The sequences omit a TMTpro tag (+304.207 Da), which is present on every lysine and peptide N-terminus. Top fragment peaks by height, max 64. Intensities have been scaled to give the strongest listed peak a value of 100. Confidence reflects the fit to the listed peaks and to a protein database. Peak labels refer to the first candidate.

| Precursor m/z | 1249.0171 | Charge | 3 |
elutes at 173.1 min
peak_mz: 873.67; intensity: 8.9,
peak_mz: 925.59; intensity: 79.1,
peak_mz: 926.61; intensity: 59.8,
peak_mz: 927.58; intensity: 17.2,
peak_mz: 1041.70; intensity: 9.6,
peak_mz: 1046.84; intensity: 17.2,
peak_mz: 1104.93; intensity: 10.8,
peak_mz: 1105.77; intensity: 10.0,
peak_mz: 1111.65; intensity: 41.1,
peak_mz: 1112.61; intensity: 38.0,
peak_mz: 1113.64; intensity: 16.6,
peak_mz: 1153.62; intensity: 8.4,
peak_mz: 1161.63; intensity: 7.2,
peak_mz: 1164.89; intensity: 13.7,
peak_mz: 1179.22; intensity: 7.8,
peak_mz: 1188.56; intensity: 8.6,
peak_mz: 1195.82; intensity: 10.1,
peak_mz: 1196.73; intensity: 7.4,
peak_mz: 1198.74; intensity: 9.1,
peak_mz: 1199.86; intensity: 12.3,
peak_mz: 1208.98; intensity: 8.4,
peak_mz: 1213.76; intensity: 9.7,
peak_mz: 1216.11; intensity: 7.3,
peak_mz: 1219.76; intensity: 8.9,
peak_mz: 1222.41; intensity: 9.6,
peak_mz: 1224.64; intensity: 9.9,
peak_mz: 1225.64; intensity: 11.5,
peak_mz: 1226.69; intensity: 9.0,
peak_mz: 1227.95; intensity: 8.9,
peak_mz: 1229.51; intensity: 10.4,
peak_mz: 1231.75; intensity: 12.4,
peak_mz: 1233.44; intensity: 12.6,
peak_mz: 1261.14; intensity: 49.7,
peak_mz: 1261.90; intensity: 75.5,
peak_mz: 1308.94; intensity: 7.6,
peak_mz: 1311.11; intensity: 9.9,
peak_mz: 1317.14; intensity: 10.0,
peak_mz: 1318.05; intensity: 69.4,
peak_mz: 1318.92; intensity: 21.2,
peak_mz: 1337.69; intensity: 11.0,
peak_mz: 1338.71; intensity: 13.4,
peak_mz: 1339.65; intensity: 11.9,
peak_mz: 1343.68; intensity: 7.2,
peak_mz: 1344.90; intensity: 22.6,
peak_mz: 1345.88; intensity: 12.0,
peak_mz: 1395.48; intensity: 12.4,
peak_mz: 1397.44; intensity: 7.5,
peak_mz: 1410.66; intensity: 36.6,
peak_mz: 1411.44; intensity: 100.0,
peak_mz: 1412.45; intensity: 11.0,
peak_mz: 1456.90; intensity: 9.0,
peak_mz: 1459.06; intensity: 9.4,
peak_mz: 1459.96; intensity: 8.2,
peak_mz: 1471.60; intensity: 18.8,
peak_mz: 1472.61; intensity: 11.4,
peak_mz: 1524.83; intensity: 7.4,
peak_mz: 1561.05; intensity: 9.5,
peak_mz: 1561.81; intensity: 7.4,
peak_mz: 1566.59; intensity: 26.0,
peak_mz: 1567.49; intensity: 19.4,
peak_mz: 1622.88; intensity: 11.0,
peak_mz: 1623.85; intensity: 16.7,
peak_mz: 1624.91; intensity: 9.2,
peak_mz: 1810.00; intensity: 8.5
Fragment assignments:
925.59,y11
1224.64,y13
1337.69,y14
1225.64,b10
1338.71,b11
1524.83,b12
1623.85,b13
1810.00,b14
1410.66,b24++
1111.65,y12 or b8
1261.14,b22++ or y25++
1318.05,y27++ or b23++
926.61,y11 isotope
1226.69,b10 isotope
1339.65,b11 isotope
1624.91,b13 isotope
Ranked matches:
1. LPALEQ(+0.98)GPGGLWVWGATAVAQLLWPAGLGGPGGSR (possible)
2. LPALEQGPGGLWVWGATAVAQLLWPAGLGGPGGSR isolated at M+1 (unlikely)

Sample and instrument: The analysed material came from Homo sapiens. enzyme=trypsin. The spectra come from Orbitrap Fusion Lumos, and fragmentation was by CID. Expect fragment mass errors of up to 0.5 m/z.